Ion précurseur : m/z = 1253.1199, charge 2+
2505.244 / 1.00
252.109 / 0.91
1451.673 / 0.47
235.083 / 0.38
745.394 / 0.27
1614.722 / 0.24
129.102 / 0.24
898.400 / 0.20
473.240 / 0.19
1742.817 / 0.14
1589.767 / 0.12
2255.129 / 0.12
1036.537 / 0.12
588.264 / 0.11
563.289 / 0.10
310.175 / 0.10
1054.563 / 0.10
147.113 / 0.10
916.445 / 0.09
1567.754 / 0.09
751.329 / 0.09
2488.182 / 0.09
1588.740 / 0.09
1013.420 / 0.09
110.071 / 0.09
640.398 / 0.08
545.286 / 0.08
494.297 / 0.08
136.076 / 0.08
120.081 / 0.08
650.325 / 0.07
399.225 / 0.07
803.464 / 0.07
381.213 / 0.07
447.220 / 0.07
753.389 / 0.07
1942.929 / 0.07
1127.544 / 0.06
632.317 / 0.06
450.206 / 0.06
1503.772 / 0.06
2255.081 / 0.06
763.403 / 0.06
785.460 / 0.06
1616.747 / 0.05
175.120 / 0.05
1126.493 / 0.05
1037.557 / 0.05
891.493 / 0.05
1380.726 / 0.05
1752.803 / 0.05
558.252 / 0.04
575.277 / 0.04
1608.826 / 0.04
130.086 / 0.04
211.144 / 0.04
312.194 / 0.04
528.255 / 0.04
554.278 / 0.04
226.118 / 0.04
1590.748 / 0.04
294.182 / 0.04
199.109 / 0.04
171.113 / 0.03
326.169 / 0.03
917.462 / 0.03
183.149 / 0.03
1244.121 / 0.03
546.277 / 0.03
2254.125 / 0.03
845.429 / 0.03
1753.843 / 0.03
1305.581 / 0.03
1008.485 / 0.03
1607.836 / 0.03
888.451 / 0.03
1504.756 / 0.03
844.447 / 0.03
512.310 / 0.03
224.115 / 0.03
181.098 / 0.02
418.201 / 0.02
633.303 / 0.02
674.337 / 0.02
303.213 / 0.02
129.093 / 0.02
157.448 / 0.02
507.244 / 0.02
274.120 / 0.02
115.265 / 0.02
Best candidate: NHPTLSIKYPEVIDFYDYYK
Probability: 99%
Chemical formula: C120H169N25O34 | Monoisotopic mass: 2504.2264 Da | Share of listed intensity explained: 62% | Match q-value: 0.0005 | Observed mass: 2504.225 Da
Labelled peaks:
y1 147.11
y2 310.18
y3 473.24
y4 588.26
y5 751.33
y6 898.40
y7 1013.42
y8 1126.49
y11 1451.67
y12 1614.72
y13 1742.82
y15 1942.93
y18 2254.13
b2 252.11
b4 450.21
b5 563.29
b6 650.33
b7 763.40
b8 891.49
b9 1054.56
b14 1607.84
y1-H2O 129.10
y1-NH3 130.09
b2-NH3 235.08
b5-H2O 545.29
b5-NH3 546.28
b6-H2O 632.32
b6-NH3 633.30
b7-H2O 745.39
b9-H2O 1036.54
b9-NH3 1037.56
b17-NH3^2 1008.49
a2 224.12
prec-H2O^2 1244.12
int(PT-CO) 171.11
int(PT-H2O) 181.10
int(PT) 199.11
int(PEV) 326.17
int(PTLS) 399.23
int(PEVID) 554.28
int(PTLSIK) 640.40
Imm-H 110.07
Imm-F 120.08
Imm-Y 136.08
b14 isotope 1608.83

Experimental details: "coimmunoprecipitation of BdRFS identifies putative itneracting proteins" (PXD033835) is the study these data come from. The material is from Brachypodium distachyon. Recorded for this sample: material: leaf; health: healthy; extract: co-immunoprecipitation eluate, in-gel trypsin digest. Enzyme used for proteolysis: trypsin. Measurements were performed with Q Exactive HF as the instrument. Note that fragments of known charge are reported as if singly charged.